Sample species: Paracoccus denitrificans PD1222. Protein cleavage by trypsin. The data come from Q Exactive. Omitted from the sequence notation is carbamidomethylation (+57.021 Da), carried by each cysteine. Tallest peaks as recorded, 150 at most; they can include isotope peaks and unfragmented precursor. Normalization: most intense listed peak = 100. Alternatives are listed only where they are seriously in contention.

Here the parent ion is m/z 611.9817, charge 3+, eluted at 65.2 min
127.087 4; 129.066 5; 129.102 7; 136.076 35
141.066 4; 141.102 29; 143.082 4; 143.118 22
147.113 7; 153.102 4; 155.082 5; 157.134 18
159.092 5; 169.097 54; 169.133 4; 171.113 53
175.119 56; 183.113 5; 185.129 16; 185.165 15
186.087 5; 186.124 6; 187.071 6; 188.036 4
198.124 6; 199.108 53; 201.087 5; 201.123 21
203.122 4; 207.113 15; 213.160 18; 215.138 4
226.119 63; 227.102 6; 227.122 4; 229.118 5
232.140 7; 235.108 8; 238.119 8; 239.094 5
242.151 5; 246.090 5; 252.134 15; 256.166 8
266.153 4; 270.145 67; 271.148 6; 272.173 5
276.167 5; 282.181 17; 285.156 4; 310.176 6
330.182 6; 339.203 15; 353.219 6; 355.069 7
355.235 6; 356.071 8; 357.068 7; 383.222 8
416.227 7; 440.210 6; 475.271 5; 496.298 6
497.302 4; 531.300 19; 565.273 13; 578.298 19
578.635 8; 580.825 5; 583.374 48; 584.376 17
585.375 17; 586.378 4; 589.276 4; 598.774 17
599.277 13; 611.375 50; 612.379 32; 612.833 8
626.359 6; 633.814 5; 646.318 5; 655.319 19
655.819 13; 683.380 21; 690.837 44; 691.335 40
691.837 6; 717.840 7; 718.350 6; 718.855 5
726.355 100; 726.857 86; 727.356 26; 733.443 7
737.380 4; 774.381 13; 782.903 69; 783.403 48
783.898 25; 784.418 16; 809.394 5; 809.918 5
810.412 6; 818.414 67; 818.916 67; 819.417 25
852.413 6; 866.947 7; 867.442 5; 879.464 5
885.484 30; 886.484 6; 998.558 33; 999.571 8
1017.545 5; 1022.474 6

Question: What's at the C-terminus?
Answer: That is arginine (R).

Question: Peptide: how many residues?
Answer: 16 amino acid residues.

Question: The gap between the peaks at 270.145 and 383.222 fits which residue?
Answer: The residue mass of leucine or isoleucine (L/I) is 113.084, which matches the gap of 113.077.

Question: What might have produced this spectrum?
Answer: TPALAALSHYYDEARR
Reliability: firm, 99%
Close rivals: n/a

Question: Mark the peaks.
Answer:
175.119,y1
531.300,y4
266.153,y4++
646.318,y5
809.394,y6
598.774,y9++
655.319,y10++
690.837,y11++
726.355,y12++
782.903,y13++
818.414,y14++
866.947,y15++
578.298,y15+++
199.108,b2
270.145,b3
383.222,b4
717.840,y12-NH3++
774.381,y13-NH3++
252.134,b3-H2O
171.113,a2
242.151,a3
355.235,a4
141.102,internal PA-CO
143.082,internal AA
157.134,internal AL-CO
169.097,internal PA
183.113,internal LS-H2O
185.129,internal AL
201.087,internal EA
201.123,internal LS
256.166,internal ALA
282.181,internal PAL
353.219,internal PALA
136.076,Imm-Y
271.148,b3 13C
578.635,y15+++ 13C
599.277,y9++ 13C
655.819,y10++ 13C
691.335,y11++ 13C
691.837,y11++ 13C2
726.857,y12++ 13C
727.356,y12++ 13C2
783.403,y13++ 13C
783.898,y13++ 13C2
818.916,y14++ 13C
819.417,y14++ 13C2
867.442,y15++ 13C